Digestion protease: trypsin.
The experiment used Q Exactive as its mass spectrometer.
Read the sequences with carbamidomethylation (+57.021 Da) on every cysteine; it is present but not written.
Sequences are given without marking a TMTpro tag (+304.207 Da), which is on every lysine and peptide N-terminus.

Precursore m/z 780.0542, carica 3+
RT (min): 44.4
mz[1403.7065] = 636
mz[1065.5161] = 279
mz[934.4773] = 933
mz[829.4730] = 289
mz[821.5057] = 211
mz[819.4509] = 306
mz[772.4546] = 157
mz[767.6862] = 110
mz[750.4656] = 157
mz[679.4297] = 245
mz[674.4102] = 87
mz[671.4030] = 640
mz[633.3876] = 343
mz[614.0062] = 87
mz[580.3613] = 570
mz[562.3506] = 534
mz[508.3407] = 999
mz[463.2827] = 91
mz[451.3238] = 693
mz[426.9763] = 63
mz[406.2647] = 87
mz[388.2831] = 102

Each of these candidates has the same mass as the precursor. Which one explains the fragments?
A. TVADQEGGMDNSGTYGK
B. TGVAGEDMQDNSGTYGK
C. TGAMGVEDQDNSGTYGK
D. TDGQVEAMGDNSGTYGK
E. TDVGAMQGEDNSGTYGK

Choice B, TGVAGEDMQDNSGTYGK.

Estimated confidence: confident
Annotation: 406.2647 = b1, 451.3238 = y1, 463.2827 = b2, 508.3407 = y2, 562.3506 = b3, 633.3876 = b4, 671.4030 = y3, 772.4546 = y4, 819.4509 = b6, 829.4730 = y5, 934.4773 = b7, 1065.5161 = b8